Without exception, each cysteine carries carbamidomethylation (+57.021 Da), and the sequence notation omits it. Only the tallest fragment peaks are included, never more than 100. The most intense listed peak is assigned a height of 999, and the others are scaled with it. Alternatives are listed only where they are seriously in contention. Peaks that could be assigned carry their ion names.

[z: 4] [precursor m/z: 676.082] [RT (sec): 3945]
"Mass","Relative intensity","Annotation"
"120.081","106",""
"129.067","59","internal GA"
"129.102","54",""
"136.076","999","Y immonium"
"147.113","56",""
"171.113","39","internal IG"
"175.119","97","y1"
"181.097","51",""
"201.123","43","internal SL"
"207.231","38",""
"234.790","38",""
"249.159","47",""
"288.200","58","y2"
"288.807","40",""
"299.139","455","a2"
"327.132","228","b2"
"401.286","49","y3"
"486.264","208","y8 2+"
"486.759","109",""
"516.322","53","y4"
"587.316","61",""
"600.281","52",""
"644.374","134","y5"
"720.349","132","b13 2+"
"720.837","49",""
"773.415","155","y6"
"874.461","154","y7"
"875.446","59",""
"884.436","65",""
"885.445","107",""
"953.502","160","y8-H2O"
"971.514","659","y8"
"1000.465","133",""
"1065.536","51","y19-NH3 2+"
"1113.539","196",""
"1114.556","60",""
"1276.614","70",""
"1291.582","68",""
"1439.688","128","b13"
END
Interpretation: YYLDSLDRIGAGDYQPTEQDILR, 0.90
Calculated monoisotopic mass: 2700.3031 Da | Bonds covered: 10 of 22 | From protein: Guanine nucleotide-binding protein G(o) subunit alpha (Gnao1, P18872) | Location: 155-177 | Observed mass: 2700.299 Da | Order not shown by the fragments: L3-D13, Y14-Q15

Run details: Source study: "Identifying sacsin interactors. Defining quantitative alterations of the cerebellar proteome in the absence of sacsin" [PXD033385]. Species in the dataset: Homo sapiens and Mus musculus. Digestion enzyme: trypsin. Note that fragmentation was by HCD.